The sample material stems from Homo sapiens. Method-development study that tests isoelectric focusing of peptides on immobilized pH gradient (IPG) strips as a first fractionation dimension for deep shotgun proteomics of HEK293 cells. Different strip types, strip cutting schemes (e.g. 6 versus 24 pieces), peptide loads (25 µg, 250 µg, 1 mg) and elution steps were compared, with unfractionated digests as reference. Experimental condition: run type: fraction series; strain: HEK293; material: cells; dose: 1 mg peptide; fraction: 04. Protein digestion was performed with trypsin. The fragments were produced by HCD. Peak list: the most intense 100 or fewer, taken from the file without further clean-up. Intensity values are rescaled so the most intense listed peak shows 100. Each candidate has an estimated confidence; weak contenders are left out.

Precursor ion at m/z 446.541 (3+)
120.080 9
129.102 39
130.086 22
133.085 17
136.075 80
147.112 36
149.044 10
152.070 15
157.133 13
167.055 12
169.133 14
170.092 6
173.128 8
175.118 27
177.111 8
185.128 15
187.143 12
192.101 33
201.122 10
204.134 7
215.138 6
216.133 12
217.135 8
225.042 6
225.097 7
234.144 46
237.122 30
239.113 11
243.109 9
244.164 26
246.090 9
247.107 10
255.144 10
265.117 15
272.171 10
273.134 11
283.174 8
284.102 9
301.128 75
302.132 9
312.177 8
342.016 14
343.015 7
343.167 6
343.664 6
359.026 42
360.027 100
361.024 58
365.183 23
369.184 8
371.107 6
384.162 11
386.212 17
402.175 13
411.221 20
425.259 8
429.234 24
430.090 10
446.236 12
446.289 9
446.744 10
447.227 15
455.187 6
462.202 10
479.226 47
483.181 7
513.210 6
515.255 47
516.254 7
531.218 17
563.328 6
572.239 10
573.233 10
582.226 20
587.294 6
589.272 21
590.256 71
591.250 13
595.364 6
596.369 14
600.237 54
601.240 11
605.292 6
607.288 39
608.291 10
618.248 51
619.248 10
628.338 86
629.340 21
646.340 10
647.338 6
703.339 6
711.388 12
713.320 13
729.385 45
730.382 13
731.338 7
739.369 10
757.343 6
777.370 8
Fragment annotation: 147.112 = y(1), 234.144 = y(2), 365.183 = y(3), 479.226 = y(4), 607.288 = y(5), 301.128 = b(2), 402.175 = b(3), 531.218 = b(4), 618.248 = b(5), 731.338 = b(6), 129.102 = y(1)-18, 130.086 = y(1)-17, 216.133 = y(2)-18, 462.202 = y(4)-17, 589.272 = y(5)-18, 590.256 = y(5)-17, 703.339 = y(6)-17, 384.162 = b(3)-18, 513.210 = b(4)-18, 600.237 = b(5)-18, 713.320 = b(6)-18, 273.134 = a(2), 455.187 = int(HTES), 136.075 = Imm-Y, 302.132 = b(2)+i, 601.240 = b(5)-18+i, 608.291 = y(5)+i, 619.248 = b(5)+i
Peptide call: YHTESLQNMSK (confidence 99%)
Monoisotopic mass: 1336.6082 Da
Species: Homo sapiens